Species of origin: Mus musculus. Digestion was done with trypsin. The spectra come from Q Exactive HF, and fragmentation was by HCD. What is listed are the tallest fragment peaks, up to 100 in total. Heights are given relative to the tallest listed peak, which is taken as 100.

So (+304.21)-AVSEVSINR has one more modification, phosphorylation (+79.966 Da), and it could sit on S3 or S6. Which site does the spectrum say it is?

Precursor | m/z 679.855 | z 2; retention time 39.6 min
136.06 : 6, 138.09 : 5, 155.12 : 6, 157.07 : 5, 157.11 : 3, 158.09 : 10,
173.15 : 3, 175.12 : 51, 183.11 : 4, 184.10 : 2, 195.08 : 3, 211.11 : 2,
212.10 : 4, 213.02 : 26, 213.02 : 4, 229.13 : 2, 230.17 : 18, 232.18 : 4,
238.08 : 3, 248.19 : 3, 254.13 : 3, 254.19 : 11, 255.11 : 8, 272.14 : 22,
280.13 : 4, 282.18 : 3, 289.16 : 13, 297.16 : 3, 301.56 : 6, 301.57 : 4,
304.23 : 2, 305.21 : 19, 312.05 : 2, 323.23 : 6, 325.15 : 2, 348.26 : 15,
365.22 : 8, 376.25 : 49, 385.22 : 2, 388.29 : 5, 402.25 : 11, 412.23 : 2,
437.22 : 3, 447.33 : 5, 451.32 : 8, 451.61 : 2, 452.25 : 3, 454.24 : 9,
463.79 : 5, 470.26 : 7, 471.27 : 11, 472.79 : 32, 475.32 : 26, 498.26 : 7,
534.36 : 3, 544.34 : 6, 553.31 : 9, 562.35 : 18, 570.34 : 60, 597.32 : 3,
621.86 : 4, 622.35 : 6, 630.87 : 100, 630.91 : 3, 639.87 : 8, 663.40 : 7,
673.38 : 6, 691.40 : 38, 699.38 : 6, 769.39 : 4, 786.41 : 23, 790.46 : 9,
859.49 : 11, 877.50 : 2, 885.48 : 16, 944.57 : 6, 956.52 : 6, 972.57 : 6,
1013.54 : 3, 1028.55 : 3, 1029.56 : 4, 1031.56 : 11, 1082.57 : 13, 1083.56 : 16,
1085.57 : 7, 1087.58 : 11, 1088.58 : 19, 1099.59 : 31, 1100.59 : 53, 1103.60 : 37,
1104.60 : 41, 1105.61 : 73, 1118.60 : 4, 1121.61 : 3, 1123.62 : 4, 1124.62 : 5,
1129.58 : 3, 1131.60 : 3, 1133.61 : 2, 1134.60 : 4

Site: S6. Peptide: (+304.21)-AVSEVS(+79.97)INR. Agreement with b3+ at 562.35, b4+ at 691.40 and b5+ at 790.46 is found for S6 but not for S3.

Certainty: high, 99%
Explained peaks:
157.11: y1-H2O+
158.09: y1-NH3+
175.12: y1+
272.14: y2-NH3+
289.16: y2+
305.21: whole tag
348.26: a1+
376.25: b1+
385.22: y3-NH3+
402.25: y3+
447.33: a2+
471.27: y4-H3PO4+
475.32: b2+
534.36: a3+
544.34: b3-H2O+
562.35: b3+
570.34: y5-H3PO4+
630.87: parent-H3PO4++
663.40: a4+
673.38: b4-H2O+
691.40: b4+
699.38: y6-H3PO4+
786.41: y7-H3PO4+
790.46: b5+
859.49: b6-H3PO4+
885.48: y8-H3PO4+
972.57: b7-H3PO4+